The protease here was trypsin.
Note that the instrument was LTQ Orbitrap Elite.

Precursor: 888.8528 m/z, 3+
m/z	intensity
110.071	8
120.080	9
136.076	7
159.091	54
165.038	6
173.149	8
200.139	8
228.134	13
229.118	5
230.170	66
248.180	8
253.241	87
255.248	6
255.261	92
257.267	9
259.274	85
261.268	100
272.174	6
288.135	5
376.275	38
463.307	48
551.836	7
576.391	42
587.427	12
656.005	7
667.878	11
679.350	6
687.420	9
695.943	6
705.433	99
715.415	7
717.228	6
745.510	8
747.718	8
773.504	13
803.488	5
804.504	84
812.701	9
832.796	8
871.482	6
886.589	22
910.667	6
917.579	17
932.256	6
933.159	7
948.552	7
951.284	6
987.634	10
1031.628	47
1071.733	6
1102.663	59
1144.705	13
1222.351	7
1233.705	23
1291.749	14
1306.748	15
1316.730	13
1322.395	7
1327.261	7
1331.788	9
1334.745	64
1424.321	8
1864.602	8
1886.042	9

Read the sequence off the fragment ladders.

For the precursor at m/z 888.8528 in charge state 3+, the neutral mass is 2663.537 Da.

With water plus a proton (19.018) as the starting point, the y ladder from the C-terminus reads:
y1 376.275: +357.257 = K(+229.16)
y2 463.307: +87.032 = S
y3 576.391: +113.084 = L/I
y4 705.433: +129.042 = E
y5 804.504: +99.071 = V
y6 917.579: +113.075 = L/I
y7 1031.628: +114.049 = N
y8 1144.705: +113.077 = L/I
Final y -> MH+: 1519.84 = a gap that this step does not resolve

The b series is read from the N-terminus and starts from a proton (1.007):
b1 587.427: +586.420 = K(+229.16) with the terminal +229.16
b2 773.504: +186.077 = W
b3 886.589: +113.085 = L/I
b4 987.634: +101.045 = T
b5 1102.663: +115.029 = D
b6 1233.705: +131.042 = M
b7 1334.745: +101.040 = T

From b 1334.745, y 1144.705 and the neutral mass: 186.10 = W

Matched peptide: (+229.16)-K(+229.16)WITDMTWLNLVELSK(+229.16). Calculated mass: 2663.533 Da. The masses do not tell L from I, so that choice is not read from the ladders.

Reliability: 0.99
Identified fragments: 705.433 [y_4]; 804.504 [y_5]; 230.170 [tag ion]; 1334.745 [b_7]; 1102.663 [b_5]; 159.091 [imm(W)]; 463.307 [y_2]; 1031.628 [y_7]; 576.391 [y_3]; 376.275 [y_1]; 1233.705 [b_6]; 886.589 [b_3]; 917.579 [y_6]; 1306.748 [a_7]; 228.134 [internal LN]; 1316.730 [b_7-H2O]; 773.504 [b_2]; 1144.705 [y_8]; 587.427 [b_1]; 667.878 [b_7^2+]; 987.634 [b_4]; 687.420 [y_4-H2O]; 200.139 [internal LN-CO]; 745.510 [a_2]; 551.836 [b_5^2+]; 229.118 [internal VE]; 288.135 [internal TW]